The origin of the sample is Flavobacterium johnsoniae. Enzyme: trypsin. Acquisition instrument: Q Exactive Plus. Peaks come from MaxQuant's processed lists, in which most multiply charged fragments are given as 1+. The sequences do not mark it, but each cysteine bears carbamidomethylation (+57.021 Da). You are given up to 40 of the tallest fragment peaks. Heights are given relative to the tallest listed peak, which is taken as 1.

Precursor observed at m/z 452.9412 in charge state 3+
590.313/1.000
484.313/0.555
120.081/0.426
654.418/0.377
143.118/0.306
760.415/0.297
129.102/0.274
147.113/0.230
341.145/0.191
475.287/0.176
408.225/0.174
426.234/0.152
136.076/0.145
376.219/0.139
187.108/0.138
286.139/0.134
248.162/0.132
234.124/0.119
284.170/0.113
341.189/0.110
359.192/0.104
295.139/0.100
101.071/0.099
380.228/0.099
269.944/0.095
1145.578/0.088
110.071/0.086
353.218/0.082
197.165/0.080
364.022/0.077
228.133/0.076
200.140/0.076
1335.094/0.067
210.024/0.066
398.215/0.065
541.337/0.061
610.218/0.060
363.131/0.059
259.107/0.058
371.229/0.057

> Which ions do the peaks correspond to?
147.11 → y1
248.16 → y2
376.22 → y3
475.29 → y4
590.31 → y5
760.42 → y7
371.23 → b3
484.31 → b4
654.42 → b6
129.10 → y1-H2O
359.19 → y3-NH3
541.34 → y10-H2O^2
353.22 → b3-H2O
200.14 → int(VQ-CO)
228.13 → int(VQ)
286.14 → int(GID)
101.07 → immonium Q

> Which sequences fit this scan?
  KEILLGIDVQTK: 99%

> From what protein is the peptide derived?
Outer membrane lipoprotein-sorting protein (SAMN05444388_106153, A0A1M5Q2X5), residues 170 to 181; it is shared, with other genes numbering 1.

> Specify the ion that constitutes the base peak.
What appears at m/z 590.313 is y5, namely the last 5 residues (DVQTK), charge 1+.

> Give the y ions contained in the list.
y1, y2, y3, y4, y5 and y7.